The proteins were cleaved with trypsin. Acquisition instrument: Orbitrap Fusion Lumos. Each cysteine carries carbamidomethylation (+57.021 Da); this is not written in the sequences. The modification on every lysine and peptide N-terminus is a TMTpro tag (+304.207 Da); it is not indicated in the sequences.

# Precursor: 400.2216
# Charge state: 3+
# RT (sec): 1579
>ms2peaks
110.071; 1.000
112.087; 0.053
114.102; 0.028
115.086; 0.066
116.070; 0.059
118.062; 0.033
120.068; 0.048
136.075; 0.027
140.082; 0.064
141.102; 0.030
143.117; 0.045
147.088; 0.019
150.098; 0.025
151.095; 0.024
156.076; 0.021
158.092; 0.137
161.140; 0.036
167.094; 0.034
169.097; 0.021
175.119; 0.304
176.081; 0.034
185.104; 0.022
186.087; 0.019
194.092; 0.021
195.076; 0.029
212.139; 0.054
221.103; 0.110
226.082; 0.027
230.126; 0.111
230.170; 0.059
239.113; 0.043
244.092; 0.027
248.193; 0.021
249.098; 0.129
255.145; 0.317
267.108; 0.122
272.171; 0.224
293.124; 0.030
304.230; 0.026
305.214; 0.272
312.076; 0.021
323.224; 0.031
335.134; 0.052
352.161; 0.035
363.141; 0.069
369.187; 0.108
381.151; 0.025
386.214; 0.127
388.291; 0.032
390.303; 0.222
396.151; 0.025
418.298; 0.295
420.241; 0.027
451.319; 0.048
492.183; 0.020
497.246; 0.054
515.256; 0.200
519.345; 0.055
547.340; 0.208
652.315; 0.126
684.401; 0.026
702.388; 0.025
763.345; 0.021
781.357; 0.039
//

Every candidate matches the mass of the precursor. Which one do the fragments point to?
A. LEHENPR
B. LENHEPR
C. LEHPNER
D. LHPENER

It's A: LEHENPR. The matched b and y ions number 9 for A, 6 for B, 7 for C and 3 for D.

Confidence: 99%
Matched peaks: 110.071 immonium H; 112.087 immonium R-NH3; 158.092 y1-NH3; 175.119 y1; 226.082 int EN-H2O; 239.113 int EH-CO; 244.092 int EN; 249.098 int EH-H2O; 255.145 y2-NH3; 267.108 int EH; 272.171 y2; 305.214 intact tag; 363.141 int HEN-H2O; 369.187 y3-NH3; 381.151 int HEN; 386.214 y3; 390.303 a1; 396.151 int EHE; 418.298 b1; 497.246 y4-H2O; 515.256 y4; 519.345 a2; 547.340 b2; 652.315 y5; 684.401 b3; 763.345 y6-H2O; 781.357 y6